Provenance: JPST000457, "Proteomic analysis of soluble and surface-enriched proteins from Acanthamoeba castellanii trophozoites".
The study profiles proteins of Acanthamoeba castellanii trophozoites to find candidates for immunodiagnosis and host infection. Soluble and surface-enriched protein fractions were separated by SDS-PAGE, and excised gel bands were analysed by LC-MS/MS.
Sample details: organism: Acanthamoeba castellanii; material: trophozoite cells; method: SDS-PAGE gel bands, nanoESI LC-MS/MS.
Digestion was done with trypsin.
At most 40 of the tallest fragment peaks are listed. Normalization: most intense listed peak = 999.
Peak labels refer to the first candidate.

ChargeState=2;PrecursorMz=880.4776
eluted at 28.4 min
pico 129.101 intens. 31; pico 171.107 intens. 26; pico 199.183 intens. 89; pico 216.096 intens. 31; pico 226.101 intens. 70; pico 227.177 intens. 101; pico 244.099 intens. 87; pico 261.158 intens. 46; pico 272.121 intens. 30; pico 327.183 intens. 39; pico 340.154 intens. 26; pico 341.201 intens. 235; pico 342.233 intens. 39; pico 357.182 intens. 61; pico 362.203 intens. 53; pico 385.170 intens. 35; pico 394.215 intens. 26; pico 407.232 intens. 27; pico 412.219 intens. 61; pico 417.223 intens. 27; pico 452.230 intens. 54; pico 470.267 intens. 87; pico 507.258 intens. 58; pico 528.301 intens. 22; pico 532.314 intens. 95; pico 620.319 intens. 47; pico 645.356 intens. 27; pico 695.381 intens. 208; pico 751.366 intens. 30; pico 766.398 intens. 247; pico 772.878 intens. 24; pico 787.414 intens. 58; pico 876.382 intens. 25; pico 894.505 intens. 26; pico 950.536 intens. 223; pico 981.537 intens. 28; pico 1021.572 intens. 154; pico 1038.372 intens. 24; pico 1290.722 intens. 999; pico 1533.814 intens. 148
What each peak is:
199.183,a_2
227.177,b_2
261.158,y_2
357.182,int(INE)
362.203,y_3
470.267,b_4
532.314,y_5
695.381,y_6
766.398,y_7
950.536,y_9
1021.572,y_10
1290.722,y_13
1533.814,y_15
Best hit: IINEPTAAALAYGLTNK (99%)
Modifications: none
Elemental formula: C79H130N20O25
Theoretical neutral mass: 1758.9516 Da
Bonds covered: 9 of 16
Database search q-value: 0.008
Neutral mass: 1758.941 Da